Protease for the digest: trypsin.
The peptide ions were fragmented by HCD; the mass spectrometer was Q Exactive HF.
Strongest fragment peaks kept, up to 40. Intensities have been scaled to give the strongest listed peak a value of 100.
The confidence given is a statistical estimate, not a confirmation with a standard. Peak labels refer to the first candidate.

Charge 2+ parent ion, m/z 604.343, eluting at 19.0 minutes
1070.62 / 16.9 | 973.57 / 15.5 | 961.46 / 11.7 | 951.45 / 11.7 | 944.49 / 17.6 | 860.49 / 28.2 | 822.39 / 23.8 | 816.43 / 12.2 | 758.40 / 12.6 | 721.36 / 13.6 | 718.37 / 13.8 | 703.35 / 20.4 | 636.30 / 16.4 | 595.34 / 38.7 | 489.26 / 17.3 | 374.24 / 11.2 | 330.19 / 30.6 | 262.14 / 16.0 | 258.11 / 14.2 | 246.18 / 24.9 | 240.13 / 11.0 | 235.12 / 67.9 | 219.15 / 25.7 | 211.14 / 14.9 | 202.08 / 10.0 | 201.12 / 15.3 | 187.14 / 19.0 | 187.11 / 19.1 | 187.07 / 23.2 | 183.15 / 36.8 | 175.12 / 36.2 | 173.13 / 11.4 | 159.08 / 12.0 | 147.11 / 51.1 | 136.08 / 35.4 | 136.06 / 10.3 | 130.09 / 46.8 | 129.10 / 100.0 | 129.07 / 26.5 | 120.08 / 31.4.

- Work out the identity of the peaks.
  147.11 = y1 +K | 246.18 = y2 +V | 374.24 = y3 +Q | 860.49 = y8 | 973.57 = y9 +L | 1070.62 = y10 +P | 235.12 = b2 +HP | 721.36 = b7 | 129.10 = y1-H2O | 130.09 = y1-NH3 | 330.19 = b3-H2O | 703.35 = b7-H2O | 816.43 = b8-H2O | 944.49 = b9-H2O | 595.34 = p-H2O^2 | 159.08 = internal SA | 173.13 = internal LS-CO | 183.15 = internal PL-CO | 201.12 = internal LS | 211.14 = internal PL

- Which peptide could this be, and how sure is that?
  HPLSASQIQVK (confident, 99%)

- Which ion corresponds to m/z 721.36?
  Peak m/z 721.36 -> b7: the first 7 residues (HPLSASQ), charge 1+.

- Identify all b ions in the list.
  b2 and b7.

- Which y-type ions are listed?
  y1, y2, y3, y8, y9 and y10.